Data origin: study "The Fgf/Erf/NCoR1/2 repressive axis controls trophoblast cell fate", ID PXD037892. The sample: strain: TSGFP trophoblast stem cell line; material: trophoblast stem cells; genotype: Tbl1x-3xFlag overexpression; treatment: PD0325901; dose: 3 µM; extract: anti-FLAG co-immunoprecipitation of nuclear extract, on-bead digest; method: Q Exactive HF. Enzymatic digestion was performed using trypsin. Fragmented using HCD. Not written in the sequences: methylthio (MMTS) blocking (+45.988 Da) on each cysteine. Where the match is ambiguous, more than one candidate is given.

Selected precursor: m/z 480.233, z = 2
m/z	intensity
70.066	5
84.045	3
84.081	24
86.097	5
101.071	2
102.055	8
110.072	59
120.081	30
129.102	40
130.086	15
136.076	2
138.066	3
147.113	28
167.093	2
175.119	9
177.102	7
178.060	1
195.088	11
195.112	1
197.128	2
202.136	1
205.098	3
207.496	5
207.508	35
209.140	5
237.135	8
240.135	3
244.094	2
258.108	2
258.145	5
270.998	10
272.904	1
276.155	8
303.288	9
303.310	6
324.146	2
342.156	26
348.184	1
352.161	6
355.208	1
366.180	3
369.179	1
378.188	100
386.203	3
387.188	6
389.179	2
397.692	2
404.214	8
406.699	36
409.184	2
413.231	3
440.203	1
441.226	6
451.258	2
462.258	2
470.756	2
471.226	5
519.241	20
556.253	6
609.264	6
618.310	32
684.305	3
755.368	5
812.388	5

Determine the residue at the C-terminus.
K = lysine.

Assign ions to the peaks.
84.045 = imm E-18; 84.081 = imm K-17; 101.071 = imm Q; 102.055 = imm E; 110.072 = imm H; 120.081 = imm F; 129.102 = y1-18; 130.086 = y1-17; 147.113 = y1; 167.093 = internal GH-28; 177.102 = a2; 195.088 = internal GH; 205.098 = b2; 209.140 = internal HV-28; 237.135 = internal HV; 244.094 = internal DQ; 258.108 = internal QE; 258.145 = y2-18; 276.155 = y2; 324.146 = b3-18; 342.156 = b3; 352.161 = internal HVD; 369.179 = y6-18(2+); 378.188 = y6(2+); 386.203 = y3-18; 387.188 = y3-17; 397.692 = y7-18(2+); 404.214 = y3; 406.699 = y7(2+); 409.184 = internal GHVD; 413.231 = a4; 441.226 = b4; 471.226 = precursor-18(2+); 519.241 = y4; 556.253 = b5; 618.310 = y5; 684.305 = b6; 755.368 = y6; 812.388 = y7

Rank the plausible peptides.
FGHVDQEK, secure